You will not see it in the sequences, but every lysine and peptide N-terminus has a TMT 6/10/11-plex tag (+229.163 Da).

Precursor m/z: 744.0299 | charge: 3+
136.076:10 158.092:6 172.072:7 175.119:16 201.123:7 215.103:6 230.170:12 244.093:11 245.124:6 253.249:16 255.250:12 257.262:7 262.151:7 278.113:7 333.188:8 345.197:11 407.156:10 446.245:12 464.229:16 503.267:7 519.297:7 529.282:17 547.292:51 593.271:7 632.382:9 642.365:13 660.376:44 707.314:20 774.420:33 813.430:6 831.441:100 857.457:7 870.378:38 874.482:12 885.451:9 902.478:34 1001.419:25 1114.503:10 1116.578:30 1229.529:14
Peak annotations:
y(1) 175.119
y(2) 262.151
y(3) 333.188
y(4) 464.229
y(5) 593.271
y(6) 707.314
y(7) 870.378
y(8) 1001.419
y(9) 1114.503
y(10) 1229.529
b(1) 345.197
b(2) 446.245
b(3) 547.292
b(4) 660.376
b(5) 774.420
b(6) 831.441
b(7) 902.478
b(9) 1116.578
y(1)-NH3 158.092
y(2)-NH3 245.124
b(3)-H2O 529.282
b(4)-H2O 642.365
b(6)-H2O 813.430
b(7)-NH3 885.451
a(3) 519.297
a(4) 632.382
a(7) 874.482
internal NG 172.072
internal VD 215.103
internal NE 244.093
internal YN 278.113
internal YNE 407.156
Y immonium 136.076
cleaved tag 230.170
Candidate sequences:
1. DTTLNGAVDLMYNEMASR - 99%
PTMs: only the fixed ones
Formula: C90[13C]4H153N24[15N]O33S2
Monoisotopic mass: 2229.0609 Da
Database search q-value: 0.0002
Source protein: 60S ribosomal protein L18a-2 (KIW84_015067, A0A9D5GZV6)
Species: Pisum sativum
Observed mass: 2229.068 Da

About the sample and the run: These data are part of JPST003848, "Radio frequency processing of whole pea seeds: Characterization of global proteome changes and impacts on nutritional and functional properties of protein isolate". The material is from Lathyrus oleraceus subsp. oleraceus. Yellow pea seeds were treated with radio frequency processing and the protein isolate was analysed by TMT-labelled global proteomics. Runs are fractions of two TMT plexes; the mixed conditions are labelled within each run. Experimental condition: material: seed protein isolate. The proteins underwent trypsin digestion. Note that the instrument was Q Exactive.